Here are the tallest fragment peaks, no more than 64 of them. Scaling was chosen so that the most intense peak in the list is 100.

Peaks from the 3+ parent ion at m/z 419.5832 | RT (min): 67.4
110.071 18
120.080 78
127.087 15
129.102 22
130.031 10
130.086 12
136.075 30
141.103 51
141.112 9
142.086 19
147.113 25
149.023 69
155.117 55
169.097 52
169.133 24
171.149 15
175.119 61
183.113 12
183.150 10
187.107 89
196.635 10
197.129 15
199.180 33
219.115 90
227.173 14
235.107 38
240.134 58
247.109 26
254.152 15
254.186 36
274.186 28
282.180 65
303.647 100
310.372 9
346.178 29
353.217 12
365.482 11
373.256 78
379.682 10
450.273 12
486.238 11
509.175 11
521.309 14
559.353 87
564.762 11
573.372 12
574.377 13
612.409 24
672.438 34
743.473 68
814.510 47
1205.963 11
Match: M[Oxidation]VVPAALK[Carboxymethyl]VVR - 0.75
Measured neutral mass: 1255.728 Da
Fragment ions: 175.119 = y1, 183.113 = b2-64, 219.115 = a2, 240.134 = internal PAA, 247.109 = b2, 274.186 = y2, 282.180 = b3-64, 346.178 = b3, 353.217 = internal PAAL, 373.256 = y3, 521.309 = b6-64, 559.353 = y4, 672.438 = y5, 743.473 = y6, 814.510 = y7

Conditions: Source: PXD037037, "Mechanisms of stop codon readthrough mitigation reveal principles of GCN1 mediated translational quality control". The study's record names Caenorhabditis elegans and Homo sapiens. enzyme=trypsin. Instrument: Q Exactive HF, HCD.